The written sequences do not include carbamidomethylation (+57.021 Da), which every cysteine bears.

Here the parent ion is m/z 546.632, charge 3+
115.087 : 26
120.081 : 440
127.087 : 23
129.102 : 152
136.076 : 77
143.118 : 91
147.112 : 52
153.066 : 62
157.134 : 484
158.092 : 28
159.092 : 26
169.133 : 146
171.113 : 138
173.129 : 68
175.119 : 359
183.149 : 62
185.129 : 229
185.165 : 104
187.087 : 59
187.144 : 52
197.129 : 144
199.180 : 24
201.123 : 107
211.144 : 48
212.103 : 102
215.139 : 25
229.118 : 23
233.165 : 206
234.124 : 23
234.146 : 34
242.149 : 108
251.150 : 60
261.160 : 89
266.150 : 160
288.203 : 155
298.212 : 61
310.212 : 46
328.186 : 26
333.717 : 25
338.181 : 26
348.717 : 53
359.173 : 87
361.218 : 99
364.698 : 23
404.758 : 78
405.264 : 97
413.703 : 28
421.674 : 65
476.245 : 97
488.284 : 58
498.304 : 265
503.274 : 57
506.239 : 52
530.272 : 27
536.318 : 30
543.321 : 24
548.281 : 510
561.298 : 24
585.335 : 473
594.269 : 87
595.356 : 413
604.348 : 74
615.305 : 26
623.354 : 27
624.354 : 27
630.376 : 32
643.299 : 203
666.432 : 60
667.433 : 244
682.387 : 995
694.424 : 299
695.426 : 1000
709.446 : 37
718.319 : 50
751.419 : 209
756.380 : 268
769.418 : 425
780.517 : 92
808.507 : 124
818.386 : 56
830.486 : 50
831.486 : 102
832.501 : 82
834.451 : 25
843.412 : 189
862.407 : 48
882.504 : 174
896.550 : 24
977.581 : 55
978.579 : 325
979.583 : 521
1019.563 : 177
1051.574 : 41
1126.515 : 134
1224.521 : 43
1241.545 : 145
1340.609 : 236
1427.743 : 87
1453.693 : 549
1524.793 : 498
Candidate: IPNFFHLSPPAIER (confidence 0.98)
Mods: none
Chemical formula: C78H116N20O19
Theoretical neutral mass: 1636.8726 Da
Explained intensity: 32%
Bond coverage: 9 of 13
Residues the ladder does not order: N3-F5, A11-E13
Annotation:
ion	m/z
y1	175.119
y4	488.284
y5	585.335
y6	682.387
y7	769.418
y8	882.504
y9	1019.563
y12	1427.743
y13	1524.793
b2	211.144
b6	756.380
y1-NH3	158.092
a2	183.149
int(PPA)	266.150
int(HLS)	338.181
int(PNF)	359.173
int(PNFF)	506.239
int(PNFFH)	643.299
immonium F	120.081

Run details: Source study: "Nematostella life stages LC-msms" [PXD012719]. Species: Nematostella vectensis. The protease here was trypsin. The instrument used was Q Exactive. Charge deconvolution was applied to those fragments whose charge was readable.